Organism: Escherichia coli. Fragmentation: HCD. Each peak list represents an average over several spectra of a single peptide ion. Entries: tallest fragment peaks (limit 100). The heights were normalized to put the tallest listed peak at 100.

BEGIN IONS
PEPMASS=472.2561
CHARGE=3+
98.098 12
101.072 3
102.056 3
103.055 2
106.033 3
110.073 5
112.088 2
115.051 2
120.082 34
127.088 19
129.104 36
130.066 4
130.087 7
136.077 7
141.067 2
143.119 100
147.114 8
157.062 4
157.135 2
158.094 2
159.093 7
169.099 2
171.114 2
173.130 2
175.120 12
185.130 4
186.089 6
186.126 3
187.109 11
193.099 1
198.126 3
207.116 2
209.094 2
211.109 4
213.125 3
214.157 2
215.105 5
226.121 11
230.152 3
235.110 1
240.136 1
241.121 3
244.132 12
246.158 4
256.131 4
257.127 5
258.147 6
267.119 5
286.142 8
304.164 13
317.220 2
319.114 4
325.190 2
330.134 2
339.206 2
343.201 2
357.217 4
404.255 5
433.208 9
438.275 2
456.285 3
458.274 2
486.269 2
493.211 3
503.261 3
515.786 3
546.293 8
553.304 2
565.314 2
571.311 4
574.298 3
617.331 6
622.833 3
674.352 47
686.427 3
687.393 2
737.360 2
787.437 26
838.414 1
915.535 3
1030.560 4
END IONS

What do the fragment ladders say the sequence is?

A precursor at m/z 472.2561 with charge 3+ means a neutral mass of 1413.746 Da.

Here is the y series, read from the C-terminus and starting from water plus a proton (19.018):
y1 175.120: +156.102 = R
y2 304.164: +129.044 = E
y3 433.208: +129.044 = E
y4 546.293: +113.085 = L/I
y5 617.331: +71.038 = A
y6 674.352: +57.021 = G
y7 787.437: +113.085 = L/I
y8 915.535: +128.098 = K
y9 1030.560: +115.025 = D
From the end of the y ladder to the whole peptide (MH+): 384.19 = a gap (residues unknown)

The b ions, taken from the N-terminus, build up from a proton (1.007):
b ion 171.114: +170.107 = a gap that fits A + V, or G + L/I (order open)
b ion 286.142: +115.028 = D

The complement of y 1030.560 lies 99.06 from b 286.142: V

Together the steps give <170.107>DVDKLGALEER, with each open stretch written as its mass. I and L are not distinguished.

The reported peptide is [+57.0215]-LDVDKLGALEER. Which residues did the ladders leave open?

170.107 = [+57.0215]-L (calculated 170.106)
The peptide's calculated mass is 1413.746 Da.

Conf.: 98%
Assignments: 143.12 is a1; 674.35 is y6; 787.44 is y7; 304.16 is y2; 244.13 is int. DK; 175.12 is y1; 187.11 is int. DV-CO; 433.21 is y3; 546.29 is y4; 286.14 is b2; 617.33 is y5; 258.15 is a2; 215.11 is int. DV; 185.13 is int. AL; 357.22 is a3; 1030.56 is y9; 102.06 is imm(E); 456.29 is int. VDKL; 915.54 is y8; 622.83 is y11++; 515.79 is y9++; 343.20 is int. VDK; 458.27 is y8++; 158.09 is y1-NH3; 157.14 is int. AL-CO; 171.11 is b1; 112.09 is imm(R-NH3); 330.13 is int. DVD; 565.31 is y10++